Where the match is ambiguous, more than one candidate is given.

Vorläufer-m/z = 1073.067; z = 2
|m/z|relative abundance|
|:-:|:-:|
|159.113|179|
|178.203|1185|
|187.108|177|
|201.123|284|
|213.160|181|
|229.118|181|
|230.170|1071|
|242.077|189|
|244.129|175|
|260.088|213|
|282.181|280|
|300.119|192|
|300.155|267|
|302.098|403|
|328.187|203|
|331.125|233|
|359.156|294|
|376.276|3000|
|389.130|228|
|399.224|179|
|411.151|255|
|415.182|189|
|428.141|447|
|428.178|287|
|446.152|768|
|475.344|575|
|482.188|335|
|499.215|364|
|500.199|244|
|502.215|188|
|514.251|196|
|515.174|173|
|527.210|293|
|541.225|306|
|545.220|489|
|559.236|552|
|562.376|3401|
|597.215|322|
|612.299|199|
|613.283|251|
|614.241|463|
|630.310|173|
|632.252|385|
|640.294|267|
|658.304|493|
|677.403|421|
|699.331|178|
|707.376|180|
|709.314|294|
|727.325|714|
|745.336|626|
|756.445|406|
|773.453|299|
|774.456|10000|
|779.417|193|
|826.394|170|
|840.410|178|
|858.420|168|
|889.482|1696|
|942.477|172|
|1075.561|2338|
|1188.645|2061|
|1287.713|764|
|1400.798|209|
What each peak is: 159.113 internal SV-CO, 187.108 internal SV, 201.123 b(2), 213.160 internal LV, 229.118 internal DL, 230.170 cleaved tag, 242.077 internal GSD-H2O, 244.129 internal SVG, 260.088 internal GSD, 282.181 b(3)-H2O, 300.119 internal PDS, 300.155 internal ADL, 302.098 internal DAD, 328.187 internal DLV, 331.125 internal GSDA, 359.156 internal VGSD, 376.276 y(1), 389.130 internal SDAD, 399.224 internal ADLV, 415.182 internal DADL, 475.344 y(2), 562.376 y(3), 612.299 b(7)-H2O, 630.310 b(7), 677.403 y(4), 727.325 b(8)-H2O, 745.336 b(8), 756.445 y(5)-H2O, 774.456 y(5), 840.410 b(9)-H2O, 858.420 b(9), 889.482 y(6), 1075.561 y(7), 1188.645 y(8), 1287.713 y(9), 1400.798 y(10)
Proposed sequence: ISVGSDADLVIWDPDSVK(tmt) (0.99)
Theoretical neutral mass: 2144.1204 Da
Matched intensity: 77%
Bond coverage: 12 of 17
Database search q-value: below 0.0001
Protein match: Dihydropyrimidinase-related protein 2 (Dpysl2, O08553)
Residues: 401-418

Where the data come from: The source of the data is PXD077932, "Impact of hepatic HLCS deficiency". Sample origin: Mus musculus. Sample conditions: run type: fraction series; material: liver; genotype: Hlcs floxed; time: 24 h fasted; tmt mix: eGFP-injected control and iCre-injected Hlcs liver knockout; fraction: 17. Enzyme used for proteolysis: trypsin. Spectra from Orbitrap Fusion Lumos, fragmentation method HCD.